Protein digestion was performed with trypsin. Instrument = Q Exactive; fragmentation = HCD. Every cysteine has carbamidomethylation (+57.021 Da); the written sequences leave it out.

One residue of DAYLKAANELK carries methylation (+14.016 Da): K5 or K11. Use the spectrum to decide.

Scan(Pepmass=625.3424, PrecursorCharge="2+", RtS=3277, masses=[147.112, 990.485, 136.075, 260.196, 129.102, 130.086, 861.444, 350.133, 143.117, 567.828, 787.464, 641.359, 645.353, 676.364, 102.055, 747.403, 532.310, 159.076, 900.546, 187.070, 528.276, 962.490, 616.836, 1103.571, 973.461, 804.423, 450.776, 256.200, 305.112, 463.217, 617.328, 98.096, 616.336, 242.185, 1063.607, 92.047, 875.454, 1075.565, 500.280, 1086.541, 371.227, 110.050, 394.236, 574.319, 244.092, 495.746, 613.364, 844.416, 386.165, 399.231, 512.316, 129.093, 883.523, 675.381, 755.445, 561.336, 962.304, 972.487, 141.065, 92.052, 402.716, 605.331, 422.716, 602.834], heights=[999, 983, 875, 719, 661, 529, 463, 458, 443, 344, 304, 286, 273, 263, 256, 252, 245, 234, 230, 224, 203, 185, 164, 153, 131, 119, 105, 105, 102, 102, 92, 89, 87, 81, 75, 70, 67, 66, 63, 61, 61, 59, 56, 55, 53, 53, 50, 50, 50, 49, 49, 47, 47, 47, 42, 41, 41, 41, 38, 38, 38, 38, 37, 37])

The location is K5: DAYLK[Methyl]AANELK. The signal assigned to y1 at 147.112, y2 at 260.196 and b9 at 990.485 is compatible with K5 and not with K11.

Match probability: 0.90
Fragment annotation: 147.112 (y1), 260.196 (y2), 574.319 (y5), 645.353 (y6), 787.464 (y7), 394.236 (y7(2+)), 900.546 (y8), 450.776 (y8(2+)), 1063.607 (y9), 532.310 (y9(2+)), 567.828 (y10(2+)), 187.070 (b2), 350.133 (b3), 463.217 (b4), 605.331 (b5), 676.364 (b6), 747.403 (b7), 861.444 (b8), 990.485 (b9), 495.746 (b9(2+)), 1103.571 (b10), 129.102 (y1-18), 130.086 (y1-17), 242.185 (y2-18), 371.227 (y3-18), 883.523 (y8-17), 844.416 (b8-17), 422.716 (b8-17(2+)), 973.461 (b9-17), 1086.541 (b10-17), 159.076 (a2), 962.490 (a9), 616.336 (precursor-18(2+)), 244.092 (int. NE), 256.200 (int. LK[Methyl]), 386.165 (int. AANE), 399.231 (int. K[Methyl]AAN), 102.055 (imm(E)), 136.075 (imm(Y))